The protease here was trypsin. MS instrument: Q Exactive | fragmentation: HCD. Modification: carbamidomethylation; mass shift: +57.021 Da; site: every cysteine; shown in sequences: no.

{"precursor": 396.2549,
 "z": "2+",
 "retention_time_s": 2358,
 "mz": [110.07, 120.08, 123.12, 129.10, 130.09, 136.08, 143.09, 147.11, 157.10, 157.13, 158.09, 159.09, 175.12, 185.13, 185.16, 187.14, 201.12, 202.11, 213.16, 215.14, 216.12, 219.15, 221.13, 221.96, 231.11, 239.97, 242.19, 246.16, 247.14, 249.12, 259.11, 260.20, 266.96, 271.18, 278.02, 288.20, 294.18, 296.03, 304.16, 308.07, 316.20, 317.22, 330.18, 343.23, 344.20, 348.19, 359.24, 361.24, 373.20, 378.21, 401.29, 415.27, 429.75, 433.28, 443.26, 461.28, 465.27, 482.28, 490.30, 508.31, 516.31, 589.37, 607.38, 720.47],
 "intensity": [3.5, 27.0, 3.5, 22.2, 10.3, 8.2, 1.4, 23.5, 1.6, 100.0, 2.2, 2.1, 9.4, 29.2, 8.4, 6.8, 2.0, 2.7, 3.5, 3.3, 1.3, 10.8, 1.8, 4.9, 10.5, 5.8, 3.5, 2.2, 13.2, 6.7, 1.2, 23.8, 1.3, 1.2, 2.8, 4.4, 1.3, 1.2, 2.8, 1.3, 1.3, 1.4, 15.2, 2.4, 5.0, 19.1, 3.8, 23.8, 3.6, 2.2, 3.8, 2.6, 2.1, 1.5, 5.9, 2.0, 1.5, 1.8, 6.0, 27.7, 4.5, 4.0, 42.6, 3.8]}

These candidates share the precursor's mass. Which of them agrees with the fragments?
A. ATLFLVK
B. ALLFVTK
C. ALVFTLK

Candidate C, ALVFTLK.

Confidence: 0.99
Assignments: 120.08 (immonium F), 129.10 (y1-H2O), 130.09 (y1-NH3), 147.11 (y1), 157.13 (a2), 185.13 (b2), 185.16 (internal LV-CO), 187.14 (internal TL-CO), 213.16 (internal LV), 215.14 (internal TL), 219.15 (internal VF-CO), 221.13 (internal FT-CO), 231.11 (internal FT-H2O), 242.19 (y2-H2O), 247.14 (internal VF), 249.12 (internal FT), 260.20 (y2), 330.18 (internal VFT-H2O), 343.23 (y3-H2O), 348.19 (internal VFT), 361.24 (y3), 490.30 (y4-H2O), 508.31 (y4), 589.37 (y5-H2O), 607.38 (y5), 720.47 (y6)